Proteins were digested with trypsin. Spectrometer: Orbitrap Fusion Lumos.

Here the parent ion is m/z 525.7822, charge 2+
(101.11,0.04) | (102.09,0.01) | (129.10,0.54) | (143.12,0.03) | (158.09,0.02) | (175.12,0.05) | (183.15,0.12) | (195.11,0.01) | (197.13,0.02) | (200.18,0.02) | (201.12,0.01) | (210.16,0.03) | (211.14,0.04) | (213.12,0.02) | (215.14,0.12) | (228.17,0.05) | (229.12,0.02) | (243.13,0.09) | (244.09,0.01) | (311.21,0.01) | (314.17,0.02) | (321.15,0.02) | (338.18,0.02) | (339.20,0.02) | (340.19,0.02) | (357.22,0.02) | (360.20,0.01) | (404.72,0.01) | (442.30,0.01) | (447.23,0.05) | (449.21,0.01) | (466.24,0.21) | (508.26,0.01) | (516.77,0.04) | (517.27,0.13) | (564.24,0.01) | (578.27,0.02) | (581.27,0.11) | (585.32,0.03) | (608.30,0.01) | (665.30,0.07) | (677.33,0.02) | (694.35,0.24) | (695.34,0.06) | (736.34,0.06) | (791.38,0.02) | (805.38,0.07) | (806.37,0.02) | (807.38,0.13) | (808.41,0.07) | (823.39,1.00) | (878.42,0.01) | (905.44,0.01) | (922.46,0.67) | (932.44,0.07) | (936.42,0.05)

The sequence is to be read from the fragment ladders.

The uncharged mass of the precursor at m/z 525.7822 (2+) is 1049.550 Da.

y ladder (C-terminus first), start = water + proton (19.018):
y1 175.12: +156.10 = R
y2 338.18: +163.06 = Y
y3 466.24: +128.06 = Q
y4 581.27: +115.03 = D
y5 694.35: +113.08 = L/I
y6 823.39: +129.04 = E
y7 922.46: +99.07 = V
Interval from the last y ion to the full peptide (MH+): 128.10 = K

Beginning at a proton (1.007), read the b ions from the N-terminus:
b2 228.17: +227.16 = perhaps K + V (order unknown)
b3 357.22: +129.05 = E
b5 585.32: +228.10 = perhaps D + L/I, or E + V, or M + P, or N + N (order unknown)
Last b ion to MH+ minus water: 447.23 = unidentified residues

The assignment is KVELDQYR, and calculation gives its mass as 1049.551 Da. Caveat: nothing in these steps tells L from I.

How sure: 0.99
Peak assignments:
823.39 → y(6)
922.46 → y(7)
694.35 → y(5)
466.24 → y(3)
517.27 → precursor-NH3^2
215.14 → internal-EL-CO
581.27 → y(4)
243.13 → internal-EL
805.38 → y(6)-H2O
175.12 → y(1)
228.17 → b(2)
516.77 → precursor-H2O^2
101.11 → a(1)
211.14 → b(2)-NH3
210.16 → b(2)-H2O
585.32 → b(5)
200.18 → a(2)
357.22 → b(3)
321.15 → y(2)-NH3
339.20 → b(3)-H2O
229.12 → internal-VE
340.19 → b(3)-NH3
806.37 → y(6)-NH3
158.09 → y(1)-NH3
338.18 → y(2)
677.33 → y(5)-NH3
564.24 → y(4)-NH3
201.12 → internal-VE-CO
905.44 → y(7)-NH3
449.21 → y(3)-NH3
244.09 → internal-DQ